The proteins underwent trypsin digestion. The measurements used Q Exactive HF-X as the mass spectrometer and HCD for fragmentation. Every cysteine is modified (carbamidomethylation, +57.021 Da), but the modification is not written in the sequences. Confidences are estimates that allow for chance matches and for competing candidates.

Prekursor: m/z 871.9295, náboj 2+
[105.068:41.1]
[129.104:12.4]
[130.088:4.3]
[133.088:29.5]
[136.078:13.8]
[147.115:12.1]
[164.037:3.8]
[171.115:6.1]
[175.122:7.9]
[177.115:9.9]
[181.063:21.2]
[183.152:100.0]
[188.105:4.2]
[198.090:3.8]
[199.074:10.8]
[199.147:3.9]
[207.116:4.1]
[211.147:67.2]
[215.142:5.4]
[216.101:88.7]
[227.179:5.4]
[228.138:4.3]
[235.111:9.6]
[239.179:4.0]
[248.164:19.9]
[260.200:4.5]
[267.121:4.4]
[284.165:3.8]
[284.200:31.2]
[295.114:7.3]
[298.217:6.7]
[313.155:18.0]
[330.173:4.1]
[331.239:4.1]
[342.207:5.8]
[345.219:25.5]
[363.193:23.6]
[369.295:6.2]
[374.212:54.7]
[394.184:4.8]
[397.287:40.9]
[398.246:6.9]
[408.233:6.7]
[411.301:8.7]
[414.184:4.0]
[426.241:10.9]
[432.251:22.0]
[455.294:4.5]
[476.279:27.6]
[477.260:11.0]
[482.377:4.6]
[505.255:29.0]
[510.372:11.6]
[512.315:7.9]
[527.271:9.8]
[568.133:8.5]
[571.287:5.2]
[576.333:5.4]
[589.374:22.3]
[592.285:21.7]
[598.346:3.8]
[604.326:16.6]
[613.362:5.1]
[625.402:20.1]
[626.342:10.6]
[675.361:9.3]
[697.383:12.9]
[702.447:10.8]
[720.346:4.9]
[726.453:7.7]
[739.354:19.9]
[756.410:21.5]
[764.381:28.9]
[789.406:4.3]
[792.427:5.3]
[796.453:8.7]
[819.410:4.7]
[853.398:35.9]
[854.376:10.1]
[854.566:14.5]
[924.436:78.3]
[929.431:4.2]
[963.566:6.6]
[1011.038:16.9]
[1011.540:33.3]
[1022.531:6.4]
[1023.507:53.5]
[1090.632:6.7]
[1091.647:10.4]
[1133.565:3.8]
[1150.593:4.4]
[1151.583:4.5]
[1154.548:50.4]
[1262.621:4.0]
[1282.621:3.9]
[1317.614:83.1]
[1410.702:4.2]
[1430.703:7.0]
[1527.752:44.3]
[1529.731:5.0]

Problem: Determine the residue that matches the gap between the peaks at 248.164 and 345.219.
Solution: It works out to 97.055, which fits proline (P) (residue mass 97.053).

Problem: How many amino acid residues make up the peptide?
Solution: 15 residues in total.

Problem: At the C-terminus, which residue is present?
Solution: Lysine (K).

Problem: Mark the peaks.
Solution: 147.12 -> y1; 248.16 -> y2; 345.22 -> y3; 432.25 -> y4; 592.29 -> y5; 739.35 -> y6; 853.40 -> y7; 924.44 -> y8; 1023.51 -> y9; 1154.55 -> y10; 1317.61 -> y11; 1430.70 -> y12; 1527.75 -> y13; 764.38 -> y13++; 216.10 -> b2; 313.16 -> b3; 426.24 -> b4; 720.35 -> b6; 819.41 -> b7; 129.10 -> y1-H2O; 130.09 -> y1-NH3; 198.09 -> b2-H2O; 199.07 -> b2-NH3; 408.23 -> b4-H2O; 1133.57 -> b10-H2O; 188.11 -> a2; 398.25 -> a4; 171.12 -> internal VA; 183.15 -> internal PI-CO; 211.15 -> internal PI; 267.12 -> internal YM-CO; 295.11 -> internal YM; 374.21 -> internal PIY; 394.18 -> internal YMV; 505.26 -> internal PIYM; 604.33 -> internal PIYMV; 675.36 -> internal PIYMVA; 136.08 -> imm. Y

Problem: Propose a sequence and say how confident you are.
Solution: SQPIYMVANFCSPTK, near certain